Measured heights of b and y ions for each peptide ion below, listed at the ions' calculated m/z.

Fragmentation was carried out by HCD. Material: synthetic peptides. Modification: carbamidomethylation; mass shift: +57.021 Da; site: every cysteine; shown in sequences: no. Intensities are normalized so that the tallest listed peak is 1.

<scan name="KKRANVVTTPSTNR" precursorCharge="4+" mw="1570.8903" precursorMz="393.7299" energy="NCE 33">
<mz_values>129.1022 175.1190 287.6508 289.1619 349.2270 398.7612 449.2851 477.2416 499.8089 574.2944 598.3784</mz_values>
<intensity_values>1.000 0.828 0.280 0.084 0.156 0.233 0.196 0.576 0.157 0.351 0.083</intensity_values>
<ion>"b2^2" "y1" "y5^2" "y2" "b6^2" "b7^2" "b8^2" "y4" "b9^2" "y5" "b5"</ion>
</scan>

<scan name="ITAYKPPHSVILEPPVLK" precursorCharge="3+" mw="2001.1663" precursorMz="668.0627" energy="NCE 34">
<mz_values>147.1128 215.1390 260.1969 286.1761 359.2653 449.2395 454.7531 456.3181 498.2691 547.8033 553.3708 604.3453 660.8873 664.9005 682.4134 713.4268 725.4086 777.4743 795.4974 859.0060 894.5245 908.5815 945.0484 995.5309 1007.6500 1094.6820 1207.6833 1231.7408 1328.7937 1425.8464 1449.8101</mz_values>
<intensity_values>0.235 0.287 0.181 0.032 0.019 0.026 0.035 0.092 0.084 0.084 1.000 0.063 0.024 0.035 0.101 0.667 0.043 0.115 0.158 0.045 0.112 0.170 0.056 0.036 0.057 0.093 0.025 0.021 0.056 0.078 0.036</intensity_values>
<ion>"y1" "b2" "y2" "b3" "y3" "b4" "b8^2" "y4" "b9^2" "b10^2" "y5" "b11^2" "b12^2" "y12^2" "y6" "y13^2" "b13^2" "y14^2" "y7" "y15^2" "y16^2" "y8" "y17^2" "b9" "y9" "y10" "b11" "y11" "y12" "y13" "b13"</ion>
</scan>

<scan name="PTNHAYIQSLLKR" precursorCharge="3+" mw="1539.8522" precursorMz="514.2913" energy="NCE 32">
<mz_values>175.1190 199.1077 208.6526 225.6084 261.1270 265.1947 303.2139 308.7107 313.1506 342.6586 372.7400 399.2007 416.2980 429.2820 450.2096 463.2299 506.7460 510.8137 521.2466 529.3820 546.3322 563.2880 614.8617 616.4141 671.8831 684.3100 722.4070 744.4727 797.3940 857.5567 925.4526 1012.4847 1020.6201 1091.6571</mz_values>
<intensity_values>0.260 0.105 0.022 0.075 0.221 0.065 0.142 0.154 0.059 0.482 0.098 0.148 0.442 0.111 0.117 0.217 0.088 0.086 0.353 0.270 0.142 0.021 0.226 1.000 0.214 0.503 0.260 0.554 0.252 0.127 0.033 0.024 0.095 0.051</intensity_values>
<ion>"y1" "b2" "y3^2" "b4^2" "b5^2" "y4^2" "y2" "y5^2" "b3" "b6^2" "y6^2" "b7^2" "y3" "y7^2" "b4" "b8^2" "b9^2" "y8^2" "b5" "y4" "y9^2" "b10^2" "y10^2" "y5" "y11^2" "b6" "y12^2" "y6" "b7" "y7" "b8" "b9" "y8" "y9"</ion>
</scan>

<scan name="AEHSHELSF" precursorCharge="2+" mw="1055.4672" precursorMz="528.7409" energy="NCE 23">
<mz_values>166.0863 201.0870 253.1183 338.1459 346.1433 366.2024 402.6854 425.1779 428.7010 446.2014 493.2223 562.2368 691.2794 719.3359 804.3635 856.3948 891.3955</mz_values>
<intensity_values>0.324 0.059 0.561 0.051 0.070 0.035 0.403 0.029 0.243 1.000 0.030 0.039 0.168 0.047 0.525 0.078 0.231</intensity_values>
<ion>"y1" "b2" "y2" "b3" "b6^2" "y3" "b7^2" "b4" "y7^2" "b8^2" "y8^2" "b5" "b6" "y6" "b7" "y7" "b8"</ion>
</scan>

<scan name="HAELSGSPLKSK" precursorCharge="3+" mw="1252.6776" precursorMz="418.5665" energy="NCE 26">
<mz_values>147.1128 209.1033 234.1448 269.6346 286.6920 330.2080 338.1459 341.6614 358.7187 362.2398 390.1878 402.2347 451.2299 458.7767 475.3239 523.2980 538.2620 558.8166 572.3766 595.2834 659.4086 682.3155 716.4301 803.4622 892.4523 916.5462</mz_values>
<intensity_values>0.025 0.195 0.110 0.047 0.827 0.134 0.219 0.049 0.030 0.177 0.012 0.039 0.334 0.020 0.215 0.017 0.111 0.038 1.000 0.571 0.080 0.213 0.153 0.073 0.024 0.015</intensity_values>
<ion>"y1" "b2" "y2" "b5^2" "y5^2" "y6^2" "b3" "b7^2" "y7^2" "y3" "b8^2" "y8^2" "b4" "y9^2" "y4" "y10^2" "b5" "y11^2" "y5" "b6" "y6" "b7" "y7" "y8" "b9" "y9"</ion>
</scan>

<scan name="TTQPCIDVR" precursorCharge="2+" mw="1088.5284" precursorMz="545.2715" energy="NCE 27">
<mz_values>203.1026 274.1874 380.1945 389.2143 662.3290 759.3818 887.4404</mz_values>
<intensity_values>0.077 0.200 0.081 0.052 0.054 1.000 0.100</intensity_values>
<ion>"b2" "y2" "y6^2" "y3" "y5" "y6" "y7"</ion>
</scan>